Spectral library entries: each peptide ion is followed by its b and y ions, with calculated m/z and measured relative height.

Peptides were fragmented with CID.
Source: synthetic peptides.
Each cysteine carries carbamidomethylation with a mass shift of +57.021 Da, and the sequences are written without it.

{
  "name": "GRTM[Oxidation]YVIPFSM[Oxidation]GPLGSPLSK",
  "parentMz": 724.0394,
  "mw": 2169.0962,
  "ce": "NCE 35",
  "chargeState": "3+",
  "mz_values": [214.130, 234.145, 266.160, 313.142, 315.178, 347.229, 351.213, 362.676, 399.740, 419.218, 428.250, 444.282, 462.213, 467.744, 501.768, 531.314, 541.279, 545.284, 584.795, 588.335, 618.818, 625.276, 658.312, 667.345, 686.823, 701.419, 724.345, 735.349, 773.421, 791.891, 798.472, 820.402, 837.429, 855.493, 863.918, 928.470, 978.994, 1002.529, 1081.550, 1089.561, 1168.582, 1236.629, 1315.617, 1333.682, 1372.639, 1446.766],
  "intensity_values": [1, 2, 1, 1, 1, 1, 1, 2, 5, 9, 4, 16, 1, 2, 5, 6, 5, 8, 5, 15, 1, 3, 26, 100, 20, 2, 1, 2, 1, 23, 11, 11, 52, 21, 27, 1, 1, 3, 4, 4, 2, 1, 3, 10, 1, 1],
  "ion": ["b2", "y2", "y5++", "b5++", "b3", "y3", "y7++", "b6++", "y8++", "b7++", "y9++", "y4", "b4", "b8++", "y10++", "y5", "b9++", "y11++", "b10++", "y6", "y12++", "b5", "b11++", "y13++", "b12++", "y7", "b6", "b13++", "y15++", "b14++", "y8", "b15++", "b7", "y9", "b16++", "y17++", "y18++", "y10", "b9", "y11", "b10", "y12", "b11", "y13", "b12", "y14"]
}

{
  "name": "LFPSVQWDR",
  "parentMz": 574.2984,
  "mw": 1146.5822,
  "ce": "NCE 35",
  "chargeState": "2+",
  "mz_values": [175.119, 261.160, 290.146, 352.180, 358.213, 395.696, 444.222, 476.225, 517.756, 544.313, 604.284, 672.372, 703.352, 790.384, 858.451, 887.437, 973.478, 1034.505],
  "intensity_values": [1, 8, 1, 1, 1, 1, 100, 1, 1, 1, 2, 1, 1, 1, 1, 29, 1, 1],
  "ion": ["y1", "b2", "y2", "y5++", "b3", "y6++", "y7++", "y3", "y8++", "b5", "y4", "b6", "y5", "y6", "b7", "y7", "b8", "y8"]
}

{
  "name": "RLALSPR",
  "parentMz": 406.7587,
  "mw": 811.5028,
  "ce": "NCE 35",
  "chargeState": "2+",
  "mz_values": [175.119, 270.192, 271.176, 272.166, 272.172, 328.708, 341.230, 359.204, 454.314, 472.288, 541.346, 543.325, 638.398, 656.409],
  "intensity_values": [24, 3, 1, 14, 14, 1, 9, 10, 24, 15, 100, 60, 12, 86],
  "ion": ["y1", "b2", "b5++", "y5++", "y2", "y6++", "b3", "y3", "b4", "y4", "b5", "y5", "b6", "y6"]
}

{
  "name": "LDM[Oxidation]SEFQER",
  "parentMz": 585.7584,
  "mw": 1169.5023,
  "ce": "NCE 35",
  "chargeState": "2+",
  "mz_values": [175.119, 229.118, 290.148, 304.162, 376.154, 398.185, 432.220, 463.186, 471.703, 529.216, 579.289, 592.228, 708.331, 739.297, 795.363, 867.355, 942.399, 996.398, 1057.426],
  "intensity_values": [5, 7, 1, 25, 18, 1, 38, 44, 100, 32, 93, 9, 39, 11, 92, 11, 29, 8, 13],
  "ion": ["y1", "b2", "y4++", "y2", "b3", "y6++", "y3", "b4", "y7++", "y8++", "y4", "b5", "y5", "b6", "y6", "b7", "y7", "b8", "y8"]
}